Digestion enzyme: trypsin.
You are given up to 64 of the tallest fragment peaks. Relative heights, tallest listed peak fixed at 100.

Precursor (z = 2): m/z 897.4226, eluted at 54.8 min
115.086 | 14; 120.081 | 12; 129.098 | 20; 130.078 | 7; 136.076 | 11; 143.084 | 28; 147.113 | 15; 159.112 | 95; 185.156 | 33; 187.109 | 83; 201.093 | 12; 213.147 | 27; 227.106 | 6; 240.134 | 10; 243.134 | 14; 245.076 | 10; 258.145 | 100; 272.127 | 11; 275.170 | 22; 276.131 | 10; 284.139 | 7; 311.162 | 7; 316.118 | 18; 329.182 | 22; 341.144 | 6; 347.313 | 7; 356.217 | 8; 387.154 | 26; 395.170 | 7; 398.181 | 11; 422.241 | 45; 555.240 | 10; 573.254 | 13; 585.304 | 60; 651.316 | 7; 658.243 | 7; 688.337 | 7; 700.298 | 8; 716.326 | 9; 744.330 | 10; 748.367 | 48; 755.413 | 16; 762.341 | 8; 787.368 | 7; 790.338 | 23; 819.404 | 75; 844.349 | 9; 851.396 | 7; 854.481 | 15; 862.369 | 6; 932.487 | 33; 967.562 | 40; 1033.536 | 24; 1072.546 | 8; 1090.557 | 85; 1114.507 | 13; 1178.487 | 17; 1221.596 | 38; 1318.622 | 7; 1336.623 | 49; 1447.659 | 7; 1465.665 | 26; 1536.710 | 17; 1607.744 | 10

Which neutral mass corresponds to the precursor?
Neutral mass = 2 × (m/z − 1.00728) = 1792.831 Da.

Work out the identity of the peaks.
- y1, 147.113
- y2, 275.170
- y3, 422.241
- y4, 585.304
- y5, 748.367
- y6, 819.404
- y7, 932.487
- y8, 1033.536
- y9, 1090.557
- y10, 1221.596
- y11, 1336.623
- y12, 1465.665
- y13, 1536.710
- y14, 1607.744
- b2, 187.109
- b3, 258.145
- b4, 329.182
- b6, 573.254
- b9, 862.369
- y9-H2O, 1072.546
- y11-H2O, 1318.622
- y12-H2O, 1447.659
- b3-H2O, 240.134
- b6-H2O, 555.240
- b9-H2O, 844.349
- a2, 159.112
- internal-ED, 245.076
- internal-AAED, 387.154
- F immonium, 120.081
- Y immonium, 136.076

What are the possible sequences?
SVAAEDMGTIAYYFQK (0.99)

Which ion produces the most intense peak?
m/z 258.145 is due to b3, that is, the first 3 residues (SVA), charge 1+.

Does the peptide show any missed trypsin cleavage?
None present.

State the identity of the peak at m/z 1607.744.
The peak at m/z 1607.744 comes from y14, that is, the last 14 residues (AAEDMGTIAYYFQK), charge 1+.